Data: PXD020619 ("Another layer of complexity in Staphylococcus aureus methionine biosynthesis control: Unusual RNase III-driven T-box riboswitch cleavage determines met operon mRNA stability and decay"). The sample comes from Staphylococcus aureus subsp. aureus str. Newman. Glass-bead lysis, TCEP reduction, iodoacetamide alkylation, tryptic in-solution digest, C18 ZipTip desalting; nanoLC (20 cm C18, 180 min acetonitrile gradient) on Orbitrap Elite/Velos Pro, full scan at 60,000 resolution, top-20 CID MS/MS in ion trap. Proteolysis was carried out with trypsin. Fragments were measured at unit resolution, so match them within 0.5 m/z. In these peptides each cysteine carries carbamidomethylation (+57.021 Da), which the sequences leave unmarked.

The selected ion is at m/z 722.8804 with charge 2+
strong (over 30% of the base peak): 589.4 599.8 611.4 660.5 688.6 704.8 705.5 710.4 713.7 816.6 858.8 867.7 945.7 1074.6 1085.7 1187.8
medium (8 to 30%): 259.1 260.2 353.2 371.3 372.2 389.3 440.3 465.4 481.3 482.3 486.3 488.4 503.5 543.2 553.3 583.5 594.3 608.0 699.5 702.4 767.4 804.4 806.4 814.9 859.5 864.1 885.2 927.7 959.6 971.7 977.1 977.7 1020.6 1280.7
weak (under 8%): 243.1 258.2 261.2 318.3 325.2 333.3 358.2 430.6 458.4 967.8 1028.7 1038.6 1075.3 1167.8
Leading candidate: EQLEEVGATVEIK - low, 50%; EQLEEVGATVELK - low, 50%
Precursor neutral mass: 1443.746 Da
Matched peaks for the first candidate: 243.1 -> y2-NH3, 258.2 -> b2, 353.2 -> b3-H2O, 371.3 -> b3, 372.2 -> y3-NH3, 389.3 -> y3, 482.3 -> b4-H2O, 488.4 -> y4, 589.4 -> y5, 594.3 -> y11++, 611.4 -> b5-H2O, 660.5 -> y6, 699.5 -> y7-H2O, 710.4 -> b6-H2O, 713.7 -> prec-H2O++, 767.4 -> b7-H2O, 816.6 -> y8, 945.7 -> y9, 1028.7 -> a10, 1038.6 -> b10-H2O, 1074.6 -> y10, 1167.8 -> b11-H2O, 1187.8 -> y11, 1280.7 -> b12-H2O